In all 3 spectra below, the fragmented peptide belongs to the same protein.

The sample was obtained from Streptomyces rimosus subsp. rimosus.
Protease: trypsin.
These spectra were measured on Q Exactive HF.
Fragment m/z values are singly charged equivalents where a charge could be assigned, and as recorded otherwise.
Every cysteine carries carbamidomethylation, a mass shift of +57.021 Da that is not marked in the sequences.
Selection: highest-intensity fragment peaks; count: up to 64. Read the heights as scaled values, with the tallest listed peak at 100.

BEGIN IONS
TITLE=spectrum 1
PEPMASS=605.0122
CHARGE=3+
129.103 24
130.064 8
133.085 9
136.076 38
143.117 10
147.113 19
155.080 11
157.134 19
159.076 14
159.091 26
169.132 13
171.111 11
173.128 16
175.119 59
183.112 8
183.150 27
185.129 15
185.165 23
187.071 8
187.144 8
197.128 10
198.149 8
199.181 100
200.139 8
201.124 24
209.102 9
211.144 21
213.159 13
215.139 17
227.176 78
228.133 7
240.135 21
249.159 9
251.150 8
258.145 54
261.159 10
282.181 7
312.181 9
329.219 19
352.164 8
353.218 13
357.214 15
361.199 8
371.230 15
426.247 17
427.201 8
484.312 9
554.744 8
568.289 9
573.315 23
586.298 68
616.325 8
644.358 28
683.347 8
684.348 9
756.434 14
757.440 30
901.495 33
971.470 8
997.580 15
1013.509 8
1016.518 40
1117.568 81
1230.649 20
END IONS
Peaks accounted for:
- 129.10: y1-H2O+
- 147.11: y1+
- 199.18: a2+
- 200.14: y2-H2O+
- 201.12: y2-NH3+
- 227.18: b2+
- 240.14: internal VTG-H2O
- 258.15: internal VTG
- 357.21: internal VTGV
- 371.23: internal LVTG
- 426.25: y4+
- 484.31: b5+
- 573.32: y5+
- 644.36: y6+
- 757.44: y7+
- 901.50: y9+
- 1016.52: y10+
- 1117.57: y11+
- 1230.65: y12+
Call: ILVTGVITDGSIAFHAAK (prob. 0.99)

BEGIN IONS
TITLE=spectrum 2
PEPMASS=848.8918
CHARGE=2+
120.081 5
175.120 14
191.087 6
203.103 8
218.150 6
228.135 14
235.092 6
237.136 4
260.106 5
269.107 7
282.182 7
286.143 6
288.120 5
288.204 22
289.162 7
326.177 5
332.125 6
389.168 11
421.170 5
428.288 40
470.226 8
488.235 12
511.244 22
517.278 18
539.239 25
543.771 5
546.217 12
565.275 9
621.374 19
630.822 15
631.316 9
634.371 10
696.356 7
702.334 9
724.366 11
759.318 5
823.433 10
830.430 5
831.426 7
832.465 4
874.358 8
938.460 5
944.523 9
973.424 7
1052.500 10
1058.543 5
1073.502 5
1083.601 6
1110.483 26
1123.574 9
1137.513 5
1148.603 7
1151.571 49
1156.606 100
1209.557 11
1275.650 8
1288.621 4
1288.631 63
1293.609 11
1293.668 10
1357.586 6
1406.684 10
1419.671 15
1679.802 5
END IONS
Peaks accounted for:
- 203.10: b2+
- 260.11: y3-H2O+
- 286.14: internal GEV
- 288.12: internal TGE
- 389.17: b4+
- 470.23: b5-H2O+
- 488.24: b5+
- 546.22: y5+
- 724.37: b7+
- 823.43: b8+
- 874.36: y9+
- 938.46: b9+
- 973.42: y10+
- 1052.50: b11+
- 1110.48: y11+
- 1123.57: a12+
- 1151.57: b12+
- 1209.56: y12+
- 1288.63: b13+
- 1419.67: b14+
Call: TTGEVVHVDGGVHMMGA (prob. 0.99)

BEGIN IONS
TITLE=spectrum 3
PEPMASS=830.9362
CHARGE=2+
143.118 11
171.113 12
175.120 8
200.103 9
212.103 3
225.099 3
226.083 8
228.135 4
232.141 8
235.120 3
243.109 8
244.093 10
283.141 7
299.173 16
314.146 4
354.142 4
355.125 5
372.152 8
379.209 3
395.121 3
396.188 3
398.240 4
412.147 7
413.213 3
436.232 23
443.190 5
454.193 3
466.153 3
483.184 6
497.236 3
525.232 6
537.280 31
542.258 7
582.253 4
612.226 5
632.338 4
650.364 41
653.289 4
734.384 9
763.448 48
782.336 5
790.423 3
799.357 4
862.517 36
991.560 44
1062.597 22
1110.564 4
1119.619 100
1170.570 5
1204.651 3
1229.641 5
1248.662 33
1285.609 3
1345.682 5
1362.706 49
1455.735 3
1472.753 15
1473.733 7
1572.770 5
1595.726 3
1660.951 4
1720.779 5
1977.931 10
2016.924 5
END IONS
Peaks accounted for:
- 143.12: a2+
- 171.11: b2+
- 175.12: y1+
- 200.10: internal AQ
- 226.08: internal NE-H2O
- 232.14: y2+
- 243.11: internal QN
- 244.09: internal NE
- 299.17: b3+
- 314.15: internal AQN
- 354.14: internal QNE-H2O
- 372.15: internal QNE
- 379.21: y3+
- 396.19: b4-NH3+
- 413.21: b4+
- 436.23: y4+
- 443.19: internal AQNE
- 525.23: b5-NH3+
- 537.28: y5+
- 542.26: b5+
- 582.25: b6-NH3+
- 650.36: y6+
- 653.29: b7-NH3+
- 763.45: y7+
- 782.34: b8-NH3+
- 799.36: b8+
- 862.52: y8+
- 991.56: y9+
- 1062.60: y10+
- 1119.62: y11+
- 1248.66: y12+
- 1345.68: y13-NH3+
- 1362.71: y13+
- 1472.75: y14-H2O+
- 1473.73: y14-NH3+
Call: VAQNEGAEVILTGFGR (prob. 0.99)

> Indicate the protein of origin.
Enoyl-[acyl-carrier-protein] reductase [NADH] (inhA4, A0ABY3ZBD7).

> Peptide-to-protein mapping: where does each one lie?
ILVTGVITDGSIAFHAAK (10-27), VAQNEGAEVILTGFGR (28-43), TTGEVVHVDGGVHMMGA (240-256).

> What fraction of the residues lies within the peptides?
The sequence coverage is 51 of 256 residues, equal to 20%.